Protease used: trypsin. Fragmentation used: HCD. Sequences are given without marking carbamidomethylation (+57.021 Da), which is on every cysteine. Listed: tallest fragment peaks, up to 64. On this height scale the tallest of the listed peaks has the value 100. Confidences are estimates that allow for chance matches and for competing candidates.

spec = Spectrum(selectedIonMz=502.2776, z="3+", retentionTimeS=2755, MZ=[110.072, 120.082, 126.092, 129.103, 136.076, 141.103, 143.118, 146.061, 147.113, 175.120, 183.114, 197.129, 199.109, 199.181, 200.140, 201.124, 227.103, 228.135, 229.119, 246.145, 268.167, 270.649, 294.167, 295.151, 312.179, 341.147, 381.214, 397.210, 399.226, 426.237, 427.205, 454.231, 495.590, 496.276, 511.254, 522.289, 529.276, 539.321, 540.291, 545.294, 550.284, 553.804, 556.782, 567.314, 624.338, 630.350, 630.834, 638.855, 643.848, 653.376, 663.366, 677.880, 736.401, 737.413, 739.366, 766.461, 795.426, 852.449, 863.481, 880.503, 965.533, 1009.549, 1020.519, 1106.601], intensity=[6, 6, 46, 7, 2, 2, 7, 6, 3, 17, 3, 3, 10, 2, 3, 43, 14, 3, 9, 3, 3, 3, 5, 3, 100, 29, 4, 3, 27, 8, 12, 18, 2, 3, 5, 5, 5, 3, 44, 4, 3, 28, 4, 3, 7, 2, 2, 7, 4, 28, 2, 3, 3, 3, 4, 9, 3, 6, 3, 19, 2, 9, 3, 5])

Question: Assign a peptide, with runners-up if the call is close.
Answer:
#1 (ac)-DLKPENLILDHR (0.90)
#2 DLK(ac)PENLILDHR (0.05)

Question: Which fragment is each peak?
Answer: y2 (312.179), y4 (540.291), int LD-CO (201.124), int PEN (341.147), y5 (653.376), y9²⁺ (553.804), b3 (399.226), y7 (880.503), int PENL (454.231), y1 (175.120), int PE (227.103), y3 (427.205), int PE-CO (199.109), int LD (229.119), y6 (766.461), y8 (1009.549), b7 (852.449), Imm-H (110.072), y9 (1106.601), y2-H2O (294.167), b6 (739.366), b3-H2O (381.214), y9-NH3²⁺ (545.294), int PENLI (567.314), y4²⁺ (270.649), int NL (228.135), y7-NH3 (863.481), int NL-CO (200.140), y2-NH3 (295.151), b4 (496.276), b8 (965.533)

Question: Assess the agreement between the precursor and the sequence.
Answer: Calculated m/z 502.2755 implies an error of +4.3 ppm.

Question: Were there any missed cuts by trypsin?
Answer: Missed cleavages: none.

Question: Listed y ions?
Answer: y1, y2, y3, y4, y5, y6, y7, y8 and y9.